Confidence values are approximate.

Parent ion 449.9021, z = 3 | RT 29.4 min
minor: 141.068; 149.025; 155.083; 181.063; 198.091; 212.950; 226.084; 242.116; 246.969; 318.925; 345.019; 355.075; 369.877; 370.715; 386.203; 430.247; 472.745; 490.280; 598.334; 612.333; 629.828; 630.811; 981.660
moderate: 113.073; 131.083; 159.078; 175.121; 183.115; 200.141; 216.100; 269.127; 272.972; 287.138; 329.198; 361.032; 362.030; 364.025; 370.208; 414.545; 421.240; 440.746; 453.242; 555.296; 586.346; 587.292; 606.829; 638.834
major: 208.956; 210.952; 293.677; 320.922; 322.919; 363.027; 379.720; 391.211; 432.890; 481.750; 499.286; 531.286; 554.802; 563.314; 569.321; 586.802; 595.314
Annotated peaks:
- y1 +R, 175.121
- y5, 586.346
- y5++, 293.677
- y6++ +A, 329.198
- y7++ +T, 379.720
- y8++ +M(+15.99), 453.242
- y9++ +G, 481.750
- y10++ +V, 531.286
- y11++ +Q, 595.314
- y12++ +S, 638.834
- b2 +AS, 159.078
- b3 +Q, 287.138
- b4 +V, 386.203
- b12++, 587.292
- y5-NH3, 569.321
- y7-H2O++, 370.715
- y8-CH4SO++, 421.240
- y9-H2O++, 472.745
- y10-CH4SO++, 499.286
- y11-CH4SO++, 563.314
- y11-NH3++, 586.802
- y12-CH4SO++, 606.829
- y12-H2O++, 629.828
- b2-H2O, 141.068
- b3-H2O, 269.127
- a2, 131.083
- int. PG, 155.083
- int. SQ-H2O, 198.091
- int. SQ, 216.100
Sequence: ASQVGM(+15.99)TAPGTRR
Probability: 99%
Bond coverage: 9 of 12 | Organism: Homo sapiens

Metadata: In terms of species, the sample is from Homo sapiens. Which fragmentation method? HCD.